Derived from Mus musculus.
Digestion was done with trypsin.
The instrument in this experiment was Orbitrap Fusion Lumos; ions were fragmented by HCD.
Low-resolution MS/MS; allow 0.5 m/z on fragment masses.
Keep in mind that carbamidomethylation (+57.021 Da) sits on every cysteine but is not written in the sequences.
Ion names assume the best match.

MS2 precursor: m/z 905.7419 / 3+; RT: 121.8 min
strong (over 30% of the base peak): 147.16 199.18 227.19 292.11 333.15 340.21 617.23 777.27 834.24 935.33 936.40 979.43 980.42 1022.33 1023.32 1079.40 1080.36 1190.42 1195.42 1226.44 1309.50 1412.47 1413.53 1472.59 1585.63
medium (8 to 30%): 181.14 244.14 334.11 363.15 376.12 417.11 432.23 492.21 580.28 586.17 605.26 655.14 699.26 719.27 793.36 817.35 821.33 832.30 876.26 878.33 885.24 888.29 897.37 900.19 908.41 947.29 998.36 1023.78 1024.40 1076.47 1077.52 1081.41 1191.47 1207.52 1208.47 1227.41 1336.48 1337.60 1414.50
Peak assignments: 147.16 -> y1, 333.15 -> y2, 432.23 -> y3, 617.23 -> y5, 777.27 -> y6, 878.33 -> y7, 935.33 -> y8, 1022.33 -> y9, 1079.40 -> y10, 1226.44 -> y11, 1412.47 -> y13, 885.24 -> y16^2, 292.11 -> b2, 363.15 -> b3, 492.21 -> b4, 605.26 -> b5, 719.27 -> b6, 834.24 -> b7, 947.29 -> b8, 1076.47 -> b9, 1190.42 -> b10, 876.26 -> y16-NH3^2 or y16-H2O^2, 936.40 -> y8 13C, 1077.52 -> b9 13C, 1191.47 -> b10 13C, 1227.41 -> y11 13C, 1413.53 -> y13 13C
Plausible peptides:
  YQAEINDLENLGEM(ox)GSGTCGQVWK: 0.99
Mods: oxidation on M14
Elemental formula: C114H175N31O42S2
Error: +3.2 ppm
Intensity explained: 42%
Bond coverage: 20 of 23
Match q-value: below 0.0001
Protein match: Dual specificity mitogen-activated protein kinase kinase 7 (Map2k7, Q8CE90)
Location: 129-152
Species: Mus musculus